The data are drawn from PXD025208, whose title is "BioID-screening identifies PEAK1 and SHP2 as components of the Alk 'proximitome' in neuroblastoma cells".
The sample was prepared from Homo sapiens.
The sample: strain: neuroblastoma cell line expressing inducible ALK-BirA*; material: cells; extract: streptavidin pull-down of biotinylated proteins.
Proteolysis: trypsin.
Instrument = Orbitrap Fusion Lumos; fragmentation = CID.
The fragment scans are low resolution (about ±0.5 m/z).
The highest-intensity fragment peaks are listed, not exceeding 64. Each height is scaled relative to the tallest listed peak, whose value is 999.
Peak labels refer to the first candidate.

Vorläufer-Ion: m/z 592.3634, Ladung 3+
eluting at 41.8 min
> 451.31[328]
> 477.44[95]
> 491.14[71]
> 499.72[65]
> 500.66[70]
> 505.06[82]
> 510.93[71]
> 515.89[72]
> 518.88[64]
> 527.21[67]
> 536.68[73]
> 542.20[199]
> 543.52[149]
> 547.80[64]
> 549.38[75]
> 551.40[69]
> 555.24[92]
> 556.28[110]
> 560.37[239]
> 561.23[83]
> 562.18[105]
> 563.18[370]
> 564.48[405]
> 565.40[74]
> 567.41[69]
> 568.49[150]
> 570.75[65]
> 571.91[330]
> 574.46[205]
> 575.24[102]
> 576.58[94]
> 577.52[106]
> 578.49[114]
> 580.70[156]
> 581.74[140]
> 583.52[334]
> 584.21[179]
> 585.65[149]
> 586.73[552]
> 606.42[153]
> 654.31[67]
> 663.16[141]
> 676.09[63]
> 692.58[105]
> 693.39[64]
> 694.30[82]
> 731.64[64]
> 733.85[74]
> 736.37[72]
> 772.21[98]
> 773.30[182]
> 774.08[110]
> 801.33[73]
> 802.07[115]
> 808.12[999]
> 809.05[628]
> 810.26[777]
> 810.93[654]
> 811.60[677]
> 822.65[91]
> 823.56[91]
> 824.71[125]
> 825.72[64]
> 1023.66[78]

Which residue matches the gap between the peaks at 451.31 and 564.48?
For a gap of 113.17, the match is leucine or isoleucine (L/I), with residue mass 113.08.

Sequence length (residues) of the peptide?
Residue count: 7.

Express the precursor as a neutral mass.
1774.068 Da. Working: subtract the proton mass 1.00728 from the m/z, then multiply by 3.

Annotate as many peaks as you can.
[(451.31, "y1 +K[+304.2071]"), (564.48, "y2 +L"), (822.65, "y4 +EE"), (692.58, "y6++ +K[+304.2071]E"), (824.71, "b2 +[+304.2071]-SK[+304.2071]"), (477.44, "b3++ +E"), (542.20, "b4++ +E"), (606.42, "b5++ +E"), (663.16, "b6++ +L"), (586.73, "p-H2O+++"), (565.40, "y2 iso1"), (825.72, "b2 iso1")]

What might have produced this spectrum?
- [+304.2071]-SK[+304.2071]EEELK[+304.2071]	probable, 95%

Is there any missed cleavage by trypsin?
1 skipped, after K2.

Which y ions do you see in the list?
y1, y2, y4 and y6.